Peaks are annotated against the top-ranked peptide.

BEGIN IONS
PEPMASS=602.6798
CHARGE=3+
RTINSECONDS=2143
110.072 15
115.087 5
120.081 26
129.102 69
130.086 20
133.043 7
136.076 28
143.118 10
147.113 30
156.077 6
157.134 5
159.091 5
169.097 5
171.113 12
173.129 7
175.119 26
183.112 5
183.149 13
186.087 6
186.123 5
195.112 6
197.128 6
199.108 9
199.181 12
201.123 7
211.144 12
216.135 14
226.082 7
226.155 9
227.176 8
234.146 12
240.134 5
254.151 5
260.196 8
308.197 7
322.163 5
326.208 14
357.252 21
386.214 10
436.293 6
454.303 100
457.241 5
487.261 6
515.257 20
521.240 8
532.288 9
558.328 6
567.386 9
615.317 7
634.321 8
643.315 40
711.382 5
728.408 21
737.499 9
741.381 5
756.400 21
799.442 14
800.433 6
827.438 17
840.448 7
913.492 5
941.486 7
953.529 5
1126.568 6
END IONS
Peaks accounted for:
y1+ 147.113
y2+ 260.196
y3+ 357.252
y4+ 454.303
y5+ 567.386
y7+ 737.499
b3+ 386.214
b4+ 515.257
b5+ 643.315
b5++ 322.163
b6+ 756.400
b7+ 827.438
b8+ 941.486
b10+ 1126.568
y1-H2O+ 129.102
y1-NH3+ 130.086
y4-H2O+ 436.293
a4+ 487.261
a6+ 728.408
a7+ 799.442
a8+ 913.492
internal-IPP 308.197
Peptide candidates:
- RTQEQLANQGIIPPLK - secure, 99%
Mods: none
Chemical formula: C79H136N24O24
Monoisotopic mass: 1805.0159 Da
Precursor mass error: +0.9 ppm
Matched intensity: 54%
Bond coverage: 13 of 15
Order not fixed by the main ion series: R1-Q3

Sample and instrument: The sample: run type: standard. The data were collected using HCD fragmentation. No biological sample was used; the peptides were synthesised.